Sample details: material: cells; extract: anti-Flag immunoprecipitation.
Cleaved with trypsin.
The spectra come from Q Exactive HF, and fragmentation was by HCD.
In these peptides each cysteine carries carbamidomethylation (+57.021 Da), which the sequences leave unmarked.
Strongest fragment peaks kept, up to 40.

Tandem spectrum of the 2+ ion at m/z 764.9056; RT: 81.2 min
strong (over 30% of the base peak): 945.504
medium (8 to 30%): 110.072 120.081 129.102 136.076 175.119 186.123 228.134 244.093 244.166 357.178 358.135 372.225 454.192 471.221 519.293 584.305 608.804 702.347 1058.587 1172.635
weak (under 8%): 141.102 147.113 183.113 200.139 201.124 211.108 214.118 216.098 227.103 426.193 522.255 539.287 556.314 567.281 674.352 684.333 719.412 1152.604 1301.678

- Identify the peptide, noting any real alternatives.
  1) LNENLPESIFGAPK, 99%

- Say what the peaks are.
  147.113,y1+
244.166,y2+
372.225,y4+
519.293,y5+
719.412,y7+
945.504,y9+
1058.587,y10+
1172.635,y11+
1301.678,y12+
228.134,b2+
357.178,b3+
471.221,b4+
584.305,b5+
129.102,y1-H2O+
211.108,b2-NH3+
454.192,b4-NH3+
567.281,b5-NH3+
200.139,a2+
556.314,a5+
183.113,internal SI-H2O
201.124,internal SI
216.098,internal NE-CO
227.103,internal PE
244.093,internal NE
358.135,internal NEN
120.081,immonium F

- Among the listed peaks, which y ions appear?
  y1, y2, y4, y5, y7, y9, y10, y11 and y12.

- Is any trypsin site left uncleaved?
  Missed cleavages: none.

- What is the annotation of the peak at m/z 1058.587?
  Peak at m/z 1058.587, assigned y10+: the last 10 residues (LPESIFGAPK), charge 1+.